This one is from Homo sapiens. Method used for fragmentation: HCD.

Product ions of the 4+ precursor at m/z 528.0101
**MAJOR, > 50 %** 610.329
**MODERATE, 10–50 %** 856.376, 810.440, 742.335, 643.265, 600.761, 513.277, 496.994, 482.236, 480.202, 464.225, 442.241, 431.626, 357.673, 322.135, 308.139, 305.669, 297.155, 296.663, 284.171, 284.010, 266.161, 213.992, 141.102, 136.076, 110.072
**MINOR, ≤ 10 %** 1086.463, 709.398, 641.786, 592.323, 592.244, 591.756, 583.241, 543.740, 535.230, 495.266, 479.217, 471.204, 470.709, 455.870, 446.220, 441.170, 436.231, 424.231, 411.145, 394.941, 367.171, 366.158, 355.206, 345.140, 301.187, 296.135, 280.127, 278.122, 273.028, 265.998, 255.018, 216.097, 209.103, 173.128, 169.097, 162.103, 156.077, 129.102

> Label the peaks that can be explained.
y6 at 610.329, y6²⁺ at 305.669, int(PASAH) at 464.225, immonium H at 110.072, b5 at 643.265, b6 at 742.335, b10²⁺ at 600.761, y6-H2O²⁺ at 296.663, y2 at 284.171, immonium Y at 136.076, b4 at 480.202, y4 at 442.241, y8 at 810.440, int(PA-CO) at 141.102, y2-H2O at 266.161, b5²⁺ at 322.135, y5 at 513.277, y6-NH3²⁺ at 297.155, b7 at 856.376, y6-H2O at 592.323, int(NTE) at 345.140, b10-H2O²⁺ at 591.756, b10-NH3²⁺ at 592.244, int(NT) at 216.097, y7 at 709.398, b9 at 1086.463, b3 at 366.158, int(PA) at 169.097, y5-H2O at 495.266, b9²⁺ at 543.740, y3 at 355.206, int(AH) at 209.103, y1-H2O at 129.102, b11-NH3²⁺ at 641.786, b9-NH3²⁺ at 535.230, int(ASAH) at 367.171, b8²⁺ at 479.217, int(SAH) at 296.135, y4-H2O at 424.231

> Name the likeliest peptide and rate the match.
PMHNYVNTENVTVPASAHK
Confidence: very strong, 99%

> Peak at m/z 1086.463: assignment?
Assignment for m/z 1086.463: b9, i.e. the first 9 residues (PMHNYVNTE), charge 1+.